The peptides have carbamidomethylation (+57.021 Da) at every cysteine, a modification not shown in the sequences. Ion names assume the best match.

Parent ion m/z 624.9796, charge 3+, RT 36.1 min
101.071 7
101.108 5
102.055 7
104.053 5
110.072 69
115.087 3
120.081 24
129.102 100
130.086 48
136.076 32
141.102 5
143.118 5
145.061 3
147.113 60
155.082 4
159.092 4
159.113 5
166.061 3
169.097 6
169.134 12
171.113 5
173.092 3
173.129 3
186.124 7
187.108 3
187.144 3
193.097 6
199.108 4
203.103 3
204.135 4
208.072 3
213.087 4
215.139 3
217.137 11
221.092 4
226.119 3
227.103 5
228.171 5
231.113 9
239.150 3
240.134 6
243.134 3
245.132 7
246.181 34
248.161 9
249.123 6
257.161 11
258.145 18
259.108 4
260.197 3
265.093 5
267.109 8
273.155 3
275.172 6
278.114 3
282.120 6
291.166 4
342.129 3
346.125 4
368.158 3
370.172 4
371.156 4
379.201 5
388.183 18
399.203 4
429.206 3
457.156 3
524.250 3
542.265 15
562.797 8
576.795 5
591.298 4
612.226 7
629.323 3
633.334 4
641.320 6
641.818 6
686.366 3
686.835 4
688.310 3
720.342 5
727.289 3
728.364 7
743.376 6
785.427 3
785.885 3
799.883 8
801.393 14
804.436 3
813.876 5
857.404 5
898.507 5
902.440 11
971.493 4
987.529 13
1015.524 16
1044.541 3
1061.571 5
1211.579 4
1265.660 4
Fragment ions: 147.11 y1 | 275.17 y2 | 629.32 y6 | 785.43 y7 | 898.51 y8 | 1061.57 y9 | 1265.66 y11 | 633.33 y11^2 | 743.38 y13^2 | 186.12 b2 | 273.16 b3 | 388.18 b4 | 686.84 b13^2 | 799.88 b15^2 | 129.10 y1-H2O | 130.09 y1-NH3 | 257.16 y2-H2O | 258.15 y2-NH3 | 1044.54 y9-NH3 | 169.10 b2-NH3 | 370.17 b4-H2O | 371.16 b4-NH3 | 101.11 a1 | 226.12 int. AGP | 278.11 int. GYG | 368.16 int. YGF | 101.07 imm(Q) | 102.06 imm(E) | 120.08 imm(F) | 136.08 imm(Y)
Potential peptides:
- KGSN(+0.98)GYGFYLRAGPEQK [0.99]
Modifications: deamidation on N4; Elemental formula: C84H125N23O26; Theoretical neutral mass: 1871.9166 Da; Mass error: +0.2 ppm; Bonds covered: 11 of 16; Measured neutral mass: 1871.917 Da

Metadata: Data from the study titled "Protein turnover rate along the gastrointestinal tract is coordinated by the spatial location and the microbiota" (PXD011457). Biological source: Mus musculus. The proteins underwent trypsin digestion. Fragmentation was done with HCD.